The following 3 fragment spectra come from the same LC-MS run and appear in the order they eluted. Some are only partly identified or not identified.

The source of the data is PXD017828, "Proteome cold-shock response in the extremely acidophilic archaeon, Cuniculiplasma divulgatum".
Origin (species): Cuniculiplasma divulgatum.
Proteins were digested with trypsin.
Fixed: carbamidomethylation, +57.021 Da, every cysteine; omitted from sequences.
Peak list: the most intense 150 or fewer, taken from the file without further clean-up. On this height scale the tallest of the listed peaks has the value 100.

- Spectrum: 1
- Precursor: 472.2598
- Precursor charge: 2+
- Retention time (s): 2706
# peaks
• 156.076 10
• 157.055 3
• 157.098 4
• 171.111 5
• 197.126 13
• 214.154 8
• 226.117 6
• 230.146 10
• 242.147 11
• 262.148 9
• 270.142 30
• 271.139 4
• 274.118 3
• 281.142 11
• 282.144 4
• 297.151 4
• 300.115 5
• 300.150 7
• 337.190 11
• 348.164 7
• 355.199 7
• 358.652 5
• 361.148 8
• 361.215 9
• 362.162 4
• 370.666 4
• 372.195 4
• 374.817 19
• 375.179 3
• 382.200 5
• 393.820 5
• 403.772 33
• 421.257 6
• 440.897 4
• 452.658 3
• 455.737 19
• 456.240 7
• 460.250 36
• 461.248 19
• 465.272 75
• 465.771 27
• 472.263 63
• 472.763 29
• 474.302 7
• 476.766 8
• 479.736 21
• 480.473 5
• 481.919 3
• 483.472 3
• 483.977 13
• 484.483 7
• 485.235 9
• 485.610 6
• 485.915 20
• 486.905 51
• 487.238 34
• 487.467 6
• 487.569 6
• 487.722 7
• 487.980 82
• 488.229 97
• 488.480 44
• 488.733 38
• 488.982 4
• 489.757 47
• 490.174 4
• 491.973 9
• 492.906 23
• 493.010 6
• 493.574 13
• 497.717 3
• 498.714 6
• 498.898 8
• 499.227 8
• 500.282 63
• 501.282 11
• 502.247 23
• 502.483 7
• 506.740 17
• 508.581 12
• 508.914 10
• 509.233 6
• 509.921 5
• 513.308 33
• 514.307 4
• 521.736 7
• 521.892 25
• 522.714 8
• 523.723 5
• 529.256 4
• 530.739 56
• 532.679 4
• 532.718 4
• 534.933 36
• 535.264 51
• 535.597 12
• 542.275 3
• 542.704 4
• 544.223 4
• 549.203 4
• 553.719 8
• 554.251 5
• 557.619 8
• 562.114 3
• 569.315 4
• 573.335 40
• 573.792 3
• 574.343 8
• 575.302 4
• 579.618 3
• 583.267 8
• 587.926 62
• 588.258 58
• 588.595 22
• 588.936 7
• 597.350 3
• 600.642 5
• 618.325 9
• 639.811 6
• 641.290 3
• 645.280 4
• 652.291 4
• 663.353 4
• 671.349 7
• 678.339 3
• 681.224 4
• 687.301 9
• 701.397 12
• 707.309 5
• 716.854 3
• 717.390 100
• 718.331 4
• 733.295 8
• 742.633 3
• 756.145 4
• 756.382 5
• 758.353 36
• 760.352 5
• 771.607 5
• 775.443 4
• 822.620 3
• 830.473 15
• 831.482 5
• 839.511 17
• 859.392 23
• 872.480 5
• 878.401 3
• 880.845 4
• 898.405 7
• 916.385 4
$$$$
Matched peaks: 214.15: a3, 242.15: b3, 460.25: y4, 472.26: parent(2+), 472.76: parent(2+) iso1, 573.34: y5, 574.34: y5 iso1, 597.35: b6, 872.48: y8
Best candidate: AAVELIGDR [good, 90%]

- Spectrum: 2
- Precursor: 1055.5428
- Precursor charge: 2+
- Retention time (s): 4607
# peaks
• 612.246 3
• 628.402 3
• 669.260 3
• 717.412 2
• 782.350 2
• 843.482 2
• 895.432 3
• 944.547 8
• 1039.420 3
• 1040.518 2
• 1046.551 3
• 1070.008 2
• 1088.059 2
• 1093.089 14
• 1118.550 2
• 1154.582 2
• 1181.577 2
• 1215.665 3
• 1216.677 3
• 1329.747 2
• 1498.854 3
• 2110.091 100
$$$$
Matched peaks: 612.25: b5, 628.40: y6, 669.26: b6, 782.35: b7, 843.48: y8, 895.43: b8, 944.55: y9, 1046.55: parent-18(2+), 1215.67: y12, 1216.68: y12 iso1, 1498.85: y15, 2110.09: parent
Best candidate: (pyro)-QANEWGLLDGVTTNPSLIAK [good, 90%]

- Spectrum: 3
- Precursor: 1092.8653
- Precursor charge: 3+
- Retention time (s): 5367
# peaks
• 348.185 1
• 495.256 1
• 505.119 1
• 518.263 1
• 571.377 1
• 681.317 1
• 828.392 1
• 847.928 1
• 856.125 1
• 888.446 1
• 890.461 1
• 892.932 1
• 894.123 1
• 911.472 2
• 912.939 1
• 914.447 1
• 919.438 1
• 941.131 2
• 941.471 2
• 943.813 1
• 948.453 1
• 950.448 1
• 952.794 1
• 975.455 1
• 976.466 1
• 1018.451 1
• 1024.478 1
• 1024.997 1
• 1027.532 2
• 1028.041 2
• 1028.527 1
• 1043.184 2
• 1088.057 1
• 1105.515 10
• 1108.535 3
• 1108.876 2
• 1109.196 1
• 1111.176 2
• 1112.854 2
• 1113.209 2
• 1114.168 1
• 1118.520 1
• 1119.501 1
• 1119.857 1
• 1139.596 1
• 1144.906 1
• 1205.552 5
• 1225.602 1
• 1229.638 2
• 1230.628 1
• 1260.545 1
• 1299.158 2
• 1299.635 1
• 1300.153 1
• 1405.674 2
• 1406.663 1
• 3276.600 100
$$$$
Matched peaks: 348.19: y4, 495.26: y5, 681.32: y7, 828.39: y8, 975.46: y9, 976.47: y9 iso1, 1024.48: y20(2+), 1205.55: y11, 1229.64: b12, 1405.67: y13, 3276.60: parent
Best candidate: LTTGSNNLDSLLGGGLETQSITEFFGEFGSGK [tentative, 60%]